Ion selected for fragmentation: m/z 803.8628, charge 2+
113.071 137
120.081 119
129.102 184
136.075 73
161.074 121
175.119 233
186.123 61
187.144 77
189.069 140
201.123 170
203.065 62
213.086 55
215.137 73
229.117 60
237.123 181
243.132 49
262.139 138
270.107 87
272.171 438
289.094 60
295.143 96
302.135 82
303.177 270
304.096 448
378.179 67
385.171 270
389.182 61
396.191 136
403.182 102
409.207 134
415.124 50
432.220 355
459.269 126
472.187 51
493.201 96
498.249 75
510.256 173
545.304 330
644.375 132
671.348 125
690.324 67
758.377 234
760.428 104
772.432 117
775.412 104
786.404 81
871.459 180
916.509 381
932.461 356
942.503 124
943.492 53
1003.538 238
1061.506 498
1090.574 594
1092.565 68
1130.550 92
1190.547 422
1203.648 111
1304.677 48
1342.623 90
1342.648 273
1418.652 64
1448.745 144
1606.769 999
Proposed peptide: GMDLEEC(cam)QVIEQR (confidence 99%)
Elemental formula: C64H107N19O25S2 | Calculated mass: 1605.7127 Da | Precursor error: -1.0 ppm | Explained intensity: 31% | Cleavages seen: 11 of 12 | Protein: Spectrin beta chain (NEMVEDRAFT_v1g165235, A7S1C0) | Taxon: Nematostella vectensis | Precursor neutral mass: 1605.711 Da
Ions assigned: 161.074 a2+, 175.119 y1+, 189.069 b2+, 303.177 y2+, 304.096 b3+, 432.220 y3+, 545.304 y4+, 644.375 y5+, 772.432 y6+, 932.461 y7+, 1061.506 y8+, 1190.547 y9+, 1418.652 y11+

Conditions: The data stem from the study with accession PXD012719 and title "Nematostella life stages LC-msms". The sample under study is from Nematostella vectensis. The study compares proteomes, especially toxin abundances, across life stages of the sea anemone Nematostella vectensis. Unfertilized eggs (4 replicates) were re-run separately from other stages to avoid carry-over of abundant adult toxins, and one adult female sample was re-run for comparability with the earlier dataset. Proteins were digested with trypsin. Run on Q Exactive. Note that fragments of known charge are reported as if singly charged.